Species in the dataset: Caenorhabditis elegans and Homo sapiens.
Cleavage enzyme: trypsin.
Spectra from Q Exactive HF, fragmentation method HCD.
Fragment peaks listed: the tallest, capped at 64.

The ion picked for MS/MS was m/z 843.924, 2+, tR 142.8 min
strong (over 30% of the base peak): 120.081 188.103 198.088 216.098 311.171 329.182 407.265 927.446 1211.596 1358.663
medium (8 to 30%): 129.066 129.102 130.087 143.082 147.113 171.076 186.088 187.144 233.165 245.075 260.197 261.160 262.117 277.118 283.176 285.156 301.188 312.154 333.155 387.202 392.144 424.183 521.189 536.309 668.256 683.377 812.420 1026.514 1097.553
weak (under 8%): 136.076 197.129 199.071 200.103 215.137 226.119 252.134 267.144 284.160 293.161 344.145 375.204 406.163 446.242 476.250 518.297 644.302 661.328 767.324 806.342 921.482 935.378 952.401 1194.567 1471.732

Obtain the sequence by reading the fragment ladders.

At charge 2+, a precursor m/z of 843.924 gives a neutral mass of 1685.833 Da.

The y series is read from the C-terminus and starts from water plus a proton (19.018):
y1 147.113: +128.095 = K
y2 260.197: +113.084 = L/I
y3 407.265: +147.068 = F
y4 536.309: +129.044 = E
y5 683.377: +147.068 = F
y6 812.420: +129.043 = E
y7 927.446: +115.026 = D
y8 1026.514: +99.068 = V
y9 1097.553: +71.039 = A
y10 1211.596: +114.043 = N
y11 1358.663: +147.067 = F
Step from the final y ion to the whole peptide (MH+): 328.18 = a stretch that the mass alone does not identify

b series from the N-terminal end, starting value H+ (1.007):
b2 216.098: +215.091 = perhaps N + T, or Q + S (order unknown)
b3 329.182: +113.084 = L/I
b4 476.250: +147.068 = F
b6 661.328: +185.078 = perhaps A + N, or G + Q (order unknown)

Putting the steps together: <215.091>LFNAVDEFEFLK. This is not a full sequence. Leu and Ile weigh the same, so both are written L.

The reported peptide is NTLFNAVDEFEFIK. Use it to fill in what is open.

The gap of 215.091 is NT, calculated 215.091.
Its calculated mass is 1685.830 Da, and the precursor gives 1685.833.

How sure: 99%
Assignments: 147.113 (y1), 260.197 (y2), 407.265 (y3), 536.309 (y4), 683.377 (y5), 812.420 (y6), 927.446 (y7), 1026.514 (y8), 1097.553 (y9), 1211.596 (y10), 1358.663 (y11), 216.098 (b2), 329.182 (b3), 476.250 (b4), 661.328 (b6), 129.102 (y1-H2O), 130.087 (y1-NH3), 518.297 (y4-H2O), 1194.567 (y10-NH3), 198.088 (b2-H2O), 199.071 (b2-NH3), 311.171 (b3-H2O), 312.154 (b3-NH3), 644.302 (b6-NH3), 188.103 (a2), 301.188 (a3), 186.088 (internal NA), 187.144 (internal TL-CO), 197.129 (internal TL-H2O), 215.137 (internal TL), 233.165 (internal LF-CO), 245.075 (internal DE), 261.160 (internal LF), 262.117 (internal FN), 277.118 (internal EF), 285.156 (internal NAV), 333.155 (internal FNA), 344.145 (internal VDE), 375.204 (internal LFN), 392.144 (internal DEF), 406.163 (internal EFE), 446.242 (internal LFNA), 521.189 (internal DEFE), 120.081 (immonium F)